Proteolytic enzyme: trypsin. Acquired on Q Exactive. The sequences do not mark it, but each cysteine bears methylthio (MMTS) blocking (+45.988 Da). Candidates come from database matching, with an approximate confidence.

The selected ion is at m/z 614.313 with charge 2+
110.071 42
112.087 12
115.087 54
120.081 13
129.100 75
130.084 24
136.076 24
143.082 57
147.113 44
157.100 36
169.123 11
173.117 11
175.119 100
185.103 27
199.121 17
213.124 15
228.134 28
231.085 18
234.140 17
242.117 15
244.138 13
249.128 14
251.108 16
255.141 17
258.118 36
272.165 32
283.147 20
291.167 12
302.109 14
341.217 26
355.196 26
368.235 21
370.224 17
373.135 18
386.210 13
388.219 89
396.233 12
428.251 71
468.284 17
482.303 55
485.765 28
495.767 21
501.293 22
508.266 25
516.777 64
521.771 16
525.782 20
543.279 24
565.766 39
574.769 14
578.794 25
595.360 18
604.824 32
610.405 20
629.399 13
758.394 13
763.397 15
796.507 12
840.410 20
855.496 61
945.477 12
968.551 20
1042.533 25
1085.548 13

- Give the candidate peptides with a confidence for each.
    AADDPEKLPGSK (99%)

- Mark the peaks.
  147.11: y1+; 291.17: y3+; 388.22: y4+; 629.40: y6+; 855.50: y8+; 428.25: y8++; 485.77: y9++; 1085.55: y10+; 543.28: y10++; 578.79: y11++; 143.08: b2+; 373.14: b4+; 840.41: b8+; 130.08: y1-NH3+; 115.09: a2+; 355.20: PEK internal; 468.28: PEKL internal